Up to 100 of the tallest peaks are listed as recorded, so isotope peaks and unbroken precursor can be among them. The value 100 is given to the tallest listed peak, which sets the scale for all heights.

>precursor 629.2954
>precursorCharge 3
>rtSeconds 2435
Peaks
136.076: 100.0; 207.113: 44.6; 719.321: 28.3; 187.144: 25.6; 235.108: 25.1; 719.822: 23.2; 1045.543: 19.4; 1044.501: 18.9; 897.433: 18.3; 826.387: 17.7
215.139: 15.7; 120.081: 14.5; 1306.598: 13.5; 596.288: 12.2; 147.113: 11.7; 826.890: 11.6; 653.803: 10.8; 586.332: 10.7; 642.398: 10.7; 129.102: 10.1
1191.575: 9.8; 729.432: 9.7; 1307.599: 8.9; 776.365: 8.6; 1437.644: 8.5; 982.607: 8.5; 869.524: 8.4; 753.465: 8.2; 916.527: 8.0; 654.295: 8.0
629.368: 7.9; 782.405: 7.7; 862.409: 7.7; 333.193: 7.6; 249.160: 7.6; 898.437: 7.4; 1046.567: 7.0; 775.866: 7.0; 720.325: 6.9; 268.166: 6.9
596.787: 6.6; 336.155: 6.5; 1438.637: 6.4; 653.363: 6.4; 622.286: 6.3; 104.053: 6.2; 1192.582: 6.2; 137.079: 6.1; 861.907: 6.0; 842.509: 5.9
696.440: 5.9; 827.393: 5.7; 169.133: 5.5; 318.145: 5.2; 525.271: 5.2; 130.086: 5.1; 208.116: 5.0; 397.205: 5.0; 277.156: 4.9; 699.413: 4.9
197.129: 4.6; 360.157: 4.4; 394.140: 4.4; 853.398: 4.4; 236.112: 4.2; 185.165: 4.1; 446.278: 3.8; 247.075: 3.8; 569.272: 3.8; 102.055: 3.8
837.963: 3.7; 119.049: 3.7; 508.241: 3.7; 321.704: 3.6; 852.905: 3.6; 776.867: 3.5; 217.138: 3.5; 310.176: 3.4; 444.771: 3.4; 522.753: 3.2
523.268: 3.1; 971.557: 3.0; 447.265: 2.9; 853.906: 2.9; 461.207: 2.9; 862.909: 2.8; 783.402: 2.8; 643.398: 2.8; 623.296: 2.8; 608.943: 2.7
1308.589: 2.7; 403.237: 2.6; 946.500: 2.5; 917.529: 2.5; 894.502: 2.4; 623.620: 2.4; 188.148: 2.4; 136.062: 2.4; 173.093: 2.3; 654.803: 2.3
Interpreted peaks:
m/z 102.055: immonium E
m/z 104.053: immonium M
m/z 120.081: immonium F
m/z 129.102: y1-H2O+
m/z 130.086: y1-NH3+
m/z 136.076: immonium Y
m/z 137.079: immonium Y iso1
m/z 147.113: y1+
m/z 173.093: int(AT)
m/z 187.144: int(TL-CO)
m/z 188.148: int(TL-CO) iso1
m/z 197.129: int(TL-H2O)
m/z 207.113: a2+
m/z 208.116: a2+ iso1
m/z 215.139: int(TL)
m/z 235.108: b2+
m/z 236.112: b2+ iso1
m/z 247.075: int(MD)
m/z 310.176: y2+
m/z 318.145: b3-H2O+
m/z 336.155: b3+
m/z 360.157: int(LMD)
m/z 397.205: y3+
m/z 461.207: int(TLMD)
m/z 508.241: y4-NH3+
m/z 522.753: y8++
m/z 525.271: y4+
m/z 596.288: y9++
m/z 596.787: y9++ iso1
m/z 623.620: parent-NH3+++
m/z 653.363: y5+
m/z 653.803: y10++
m/z 719.321: y11++
m/z 719.822: y11++ iso1
m/z 720.325: y11++ iso2
m/z 775.866: y12++
m/z 776.365: y12++ iso1
m/z 776.867: y12++ iso2
m/z 782.405: y6+
m/z 783.402: y6+ iso1
m/z 826.387: y13++
m/z 826.890: y13++ iso1
m/z 827.393: y13++ iso2
m/z 852.905: y14-H2O++
m/z 853.398: y14-NH3++
m/z 853.906: y14-NH3++ iso1
m/z 861.907: y14++
m/z 862.409: y14++ iso1
m/z 862.909: y14++ iso2
m/z 897.433: y7+
m/z 898.437: y7+ iso1
m/z 1044.501: y8+
m/z 1191.575: y9+
m/z 1192.582: y9+ iso1
m/z 1306.598: y10+
m/z 1307.599: y10+ iso1
m/z 1437.644: y11+
m/z 1438.637: y11+ iso1
Peptide: YATLMDFFDEKQSYK (very high, 99%)
Mods: none; Calculated monoisotopic mass: 1884.8604 Da; Matched intensity: 73%; Protein: Cytochrome c assembly protein (Celly_3147, F0RE09); Residues: 595-609; Protein's organism: Cellulophaga lytica

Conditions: Organisms in this study: Cellulophaga lytica and Pseudosulfitobacter pseudonitzschiae. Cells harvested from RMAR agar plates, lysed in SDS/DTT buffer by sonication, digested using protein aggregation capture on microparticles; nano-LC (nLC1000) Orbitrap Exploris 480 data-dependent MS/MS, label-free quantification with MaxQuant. Sample conditions: material: cells from agar colonies; medium: RMAR agar (1.2% agar). Protein cleavage by trypsin. The fragmentation method was HCD, and the measurements were made on Orbitrap Exploris 480.